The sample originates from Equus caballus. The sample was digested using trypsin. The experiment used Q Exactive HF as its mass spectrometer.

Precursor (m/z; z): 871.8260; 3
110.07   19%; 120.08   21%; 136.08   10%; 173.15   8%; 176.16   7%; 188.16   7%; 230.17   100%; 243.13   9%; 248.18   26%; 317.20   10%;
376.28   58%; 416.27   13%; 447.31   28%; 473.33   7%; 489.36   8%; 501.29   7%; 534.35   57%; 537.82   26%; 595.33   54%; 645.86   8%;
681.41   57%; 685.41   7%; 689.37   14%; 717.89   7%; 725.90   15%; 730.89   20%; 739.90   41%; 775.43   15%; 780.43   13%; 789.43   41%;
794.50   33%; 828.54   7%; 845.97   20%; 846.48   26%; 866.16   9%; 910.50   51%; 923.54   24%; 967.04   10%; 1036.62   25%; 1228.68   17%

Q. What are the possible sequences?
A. [TMT6plex]-SVWK[TMT6plex]DDTSTVLELFSAK[TMT6plex] - 99%

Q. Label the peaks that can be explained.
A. 120.08 [imm F], 230.17 [tag ion], 243.13 [int. LE], 317.20 [b1], 376.28 [y1], 416.27 [b2], 447.31 [y2], 534.35 [y3], 537.82 [b5^2], 595.33 [b6^2], 645.86 [b7^2], 681.41 [y4], 689.37 [b8^2], 730.89 [b9-H2O^2], 739.90 [b9^2], 780.43 [b10-H2O^2], 789.43 [b10^2], 794.50 [y5], 845.97 [b11^2], 846.48 [b11^2 M+1], 866.16 [p-NH3^3], 910.50 [b12^2], 923.54 [y6], 967.04 [b13^2], 1036.62 [y7]

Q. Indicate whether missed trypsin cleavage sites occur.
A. 1, namely after K4.